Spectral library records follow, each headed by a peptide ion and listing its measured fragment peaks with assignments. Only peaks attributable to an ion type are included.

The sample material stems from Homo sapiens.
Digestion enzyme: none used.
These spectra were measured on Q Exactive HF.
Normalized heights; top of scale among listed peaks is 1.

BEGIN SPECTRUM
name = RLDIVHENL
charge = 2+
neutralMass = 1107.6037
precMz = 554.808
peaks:
84.045(0.086) imm(E-H2O)
86.097(1.000) imm(L/I)
102.055(0.129) imm(E)
110.071(0.971) imm(H)
132.102(0.122) y1
185.165(0.425) internal IV-CO
213.160(0.065) internal IV
226.082(0.062) internal EN-H2O
229.118(0.071) y2-NH3
244.092(0.113) internal EN
267.108(0.095) internal HE
367.718(0.414) b6^2
385.218(0.175) b3
432.239(0.244) b7^2
489.261(0.144) b8^2
545.806(0.092) precursor-H2O^2
569.375(0.117) a5
597.371(0.608) b5
706.434(0.084) a6
734.428(0.134) b6
END SPECTRUM
Chance of being right: 99%

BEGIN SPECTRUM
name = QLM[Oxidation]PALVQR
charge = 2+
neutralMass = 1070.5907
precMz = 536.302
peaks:
86.097(0.139) imm(L/I)
101.071(0.104) a1
175.118(0.194) y1
214.155(0.244) a2
224.138(0.222) b2-H2O
242.150(0.125) b2
372.157(0.199) b3-NH3
402.245(0.101) y3
515.329(0.113) y4
527.302(0.100) precursor-H2O^2
683.418(1.000) y6
766.452(0.314) y7-CH4SO
830.454(0.107) y7
END SPECTRUM
Chance of being right: 99%

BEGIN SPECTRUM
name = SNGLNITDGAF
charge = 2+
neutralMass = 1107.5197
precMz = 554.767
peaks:
86.097(1.000) imm(L/I)
88.040(0.112) imm(D)
120.081(0.427) imm(F)
166.086(0.358) y1
217.081(0.124) internal TD
244.092(0.101) internal DGA
276.134(0.121) y3-H2O
486.230(0.689) b5
599.315(0.341) b6
672.365(0.072) a7
682.348(0.111) b7-H2O
700.360(0.138) b7
815.387(0.372) b8
END SPECTRUM
Chance of being right: 99%

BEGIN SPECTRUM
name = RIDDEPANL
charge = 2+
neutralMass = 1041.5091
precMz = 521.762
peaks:
86.097(0.800) imm(L/I)
87.056(0.347) imm(N)
132.102(0.204) y1
229.117(0.160) y2-NH3
246.145(0.141) y2
283.139(0.094) internal PAN
385.219(0.113) b3
500.245(0.488) b4
601.291(0.113) a5
611.276(0.082) b5-H2O
629.288(1.000) b5
769.382(0.298) a7
797.378(0.232) b7
911.416(0.133) b8
END SPECTRUM
Chance of being right: 99%

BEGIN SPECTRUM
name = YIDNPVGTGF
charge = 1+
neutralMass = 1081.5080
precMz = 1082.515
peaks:
86.097(0.275) imm(L/I)
136.075(0.572) imm(Y)
223.107(0.358) y2
249.159(0.947) a2
254.149(0.482) internal PVG
277.154(0.672) b2
311.172(0.309) internal NPV
327.129(0.481) internal DNP
343.159(0.265) internal IDN
355.195(0.398) internal PVGT
363.165(0.521) y4-H2O
381.174(0.209) y4
392.180(0.287) b3
506.222(0.553) b4
559.286(0.360) y6-H2O
577.298(1.000) y6
586.249(0.523) b5-NH3
603.276(0.296) b5
685.315(0.220) b6-NH3
END SPECTRUM
Chance of being right: 99%

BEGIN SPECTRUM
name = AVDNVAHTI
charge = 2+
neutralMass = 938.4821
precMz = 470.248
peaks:
72.081(0.601) imm(V)
86.097(0.126) imm(L/I)
110.071(0.197) imm(H)
143.118(1.000) a2
171.112(0.236) b2
209.103(0.138) internal AH
215.102(0.039) internal VD
230.076(0.067) internal DN
239.113(0.063) internal HT
310.149(0.036) internal AHT
329.145(0.068) internal VDN
352.198(0.120) y3-H2O
370.207(0.101) y3
400.181(0.034) b4
423.235(0.064) y4-H2O
441.243(0.035) y4
751.373(0.063) y7-H2O
769.380(0.083) y7
END SPECTRUM
Chance of being right: 98%